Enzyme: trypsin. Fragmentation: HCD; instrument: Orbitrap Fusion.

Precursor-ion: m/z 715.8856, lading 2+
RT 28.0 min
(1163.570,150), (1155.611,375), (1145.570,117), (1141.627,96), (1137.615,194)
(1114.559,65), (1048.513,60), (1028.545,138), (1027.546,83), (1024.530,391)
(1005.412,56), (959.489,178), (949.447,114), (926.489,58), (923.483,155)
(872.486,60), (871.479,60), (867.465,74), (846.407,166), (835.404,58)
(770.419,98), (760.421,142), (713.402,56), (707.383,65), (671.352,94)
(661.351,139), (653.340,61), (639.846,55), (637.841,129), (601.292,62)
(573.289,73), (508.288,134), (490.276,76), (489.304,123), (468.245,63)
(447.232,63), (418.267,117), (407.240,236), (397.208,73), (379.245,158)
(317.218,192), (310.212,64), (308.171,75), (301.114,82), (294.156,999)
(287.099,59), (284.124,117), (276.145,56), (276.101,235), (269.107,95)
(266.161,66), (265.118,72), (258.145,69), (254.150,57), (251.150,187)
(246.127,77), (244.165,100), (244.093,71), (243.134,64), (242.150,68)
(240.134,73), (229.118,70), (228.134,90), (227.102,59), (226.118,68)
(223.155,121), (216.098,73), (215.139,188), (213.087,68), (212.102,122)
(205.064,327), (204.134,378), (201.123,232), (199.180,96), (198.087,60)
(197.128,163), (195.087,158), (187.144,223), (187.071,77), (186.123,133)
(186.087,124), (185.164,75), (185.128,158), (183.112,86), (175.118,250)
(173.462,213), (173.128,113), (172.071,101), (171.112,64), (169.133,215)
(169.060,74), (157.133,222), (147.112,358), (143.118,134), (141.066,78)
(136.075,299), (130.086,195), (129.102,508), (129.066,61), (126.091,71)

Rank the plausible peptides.
1. VGHLTYVGDATLGK - 99%

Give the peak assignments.
294.156 b3 | 129.102 a2 | 1024.530 y10 | 204.134 y2 | 147.112 y1 | 136.075 imm Y | 407.240 b4 | 130.086 y1-NH3 | 1137.615 y11 | 317.218 y3 | 379.245 a4 | 923.483 y9 | 760.421 y8 | 661.351 y7 | 508.288 b5 | 186.123 y2-H2O | 637.841 y12(2+) | 489.304 y5 | 418.267 y4 | 770.419 b7 | 671.352 b6 | 490.276 b5-H2O | 308.171 internal-GHL | 244.093 internal-GDA | 266.161 a3 | 1114.559 b11 | 653.340 b6-H2O | 276.145 b3-H2O

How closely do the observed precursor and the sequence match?
From the calculated m/z, 715.8855, an error of +0.1 ppm follows.

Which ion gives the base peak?
For m/z 294.156, the assignment is b3: the first 3 residues (VGH), charge 1+.

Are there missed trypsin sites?
No, none.

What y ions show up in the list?
y1, y2, y3, y4, y5, y7, y8, y9, y10, y11 and y12.